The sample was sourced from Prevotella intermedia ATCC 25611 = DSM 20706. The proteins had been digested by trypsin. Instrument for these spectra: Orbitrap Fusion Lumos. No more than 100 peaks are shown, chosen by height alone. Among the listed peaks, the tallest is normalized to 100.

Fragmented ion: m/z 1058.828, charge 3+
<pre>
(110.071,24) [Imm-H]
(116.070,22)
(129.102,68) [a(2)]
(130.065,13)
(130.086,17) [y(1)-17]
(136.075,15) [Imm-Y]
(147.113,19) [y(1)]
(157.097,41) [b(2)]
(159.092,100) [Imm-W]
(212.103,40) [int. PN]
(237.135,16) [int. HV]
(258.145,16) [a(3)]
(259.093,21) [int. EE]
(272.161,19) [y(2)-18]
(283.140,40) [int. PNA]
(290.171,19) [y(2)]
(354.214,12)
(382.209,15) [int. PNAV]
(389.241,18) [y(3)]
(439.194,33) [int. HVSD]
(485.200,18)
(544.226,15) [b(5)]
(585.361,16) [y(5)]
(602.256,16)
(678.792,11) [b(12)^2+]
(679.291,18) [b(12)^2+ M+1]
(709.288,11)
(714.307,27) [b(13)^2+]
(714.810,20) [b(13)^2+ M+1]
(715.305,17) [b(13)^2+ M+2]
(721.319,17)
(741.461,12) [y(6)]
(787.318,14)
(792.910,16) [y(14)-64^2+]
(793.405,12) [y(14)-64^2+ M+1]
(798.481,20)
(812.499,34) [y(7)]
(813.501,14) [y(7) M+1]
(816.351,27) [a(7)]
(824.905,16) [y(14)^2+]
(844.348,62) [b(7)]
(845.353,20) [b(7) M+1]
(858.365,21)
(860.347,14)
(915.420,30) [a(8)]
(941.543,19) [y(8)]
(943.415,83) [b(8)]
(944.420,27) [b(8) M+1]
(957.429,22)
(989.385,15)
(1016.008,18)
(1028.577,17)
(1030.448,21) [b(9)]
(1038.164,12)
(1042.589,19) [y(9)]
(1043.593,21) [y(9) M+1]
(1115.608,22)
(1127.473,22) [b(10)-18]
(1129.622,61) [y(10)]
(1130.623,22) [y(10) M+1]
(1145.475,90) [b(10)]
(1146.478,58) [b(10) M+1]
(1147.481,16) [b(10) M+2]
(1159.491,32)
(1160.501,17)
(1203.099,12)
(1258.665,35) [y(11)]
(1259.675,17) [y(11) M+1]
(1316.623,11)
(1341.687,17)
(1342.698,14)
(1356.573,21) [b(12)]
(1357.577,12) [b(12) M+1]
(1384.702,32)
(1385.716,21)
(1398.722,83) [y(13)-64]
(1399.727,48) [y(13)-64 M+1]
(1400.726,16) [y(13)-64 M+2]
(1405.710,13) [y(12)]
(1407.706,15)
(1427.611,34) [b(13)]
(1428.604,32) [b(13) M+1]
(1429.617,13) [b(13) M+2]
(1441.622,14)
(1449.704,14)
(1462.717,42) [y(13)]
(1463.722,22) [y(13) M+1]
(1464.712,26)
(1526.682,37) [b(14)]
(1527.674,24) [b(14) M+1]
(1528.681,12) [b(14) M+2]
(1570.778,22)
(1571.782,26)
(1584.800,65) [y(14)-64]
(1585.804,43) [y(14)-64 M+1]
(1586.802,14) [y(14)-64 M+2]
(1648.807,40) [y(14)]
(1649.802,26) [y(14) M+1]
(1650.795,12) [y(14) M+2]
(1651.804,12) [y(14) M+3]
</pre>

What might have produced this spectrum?
GVEEEYHVSDPNAVWGM(ox)ESTEARPVVE(me)K
Confidence: fairly confident

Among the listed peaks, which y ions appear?
y1, y2, y3, y5, y6, y7, y8, y9, y10, y11, y12, y13 and y14.

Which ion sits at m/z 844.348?
m/z: 844.348 | Ion: b(7) | Description: the first 7 residues (GVEEEYH), charge 1+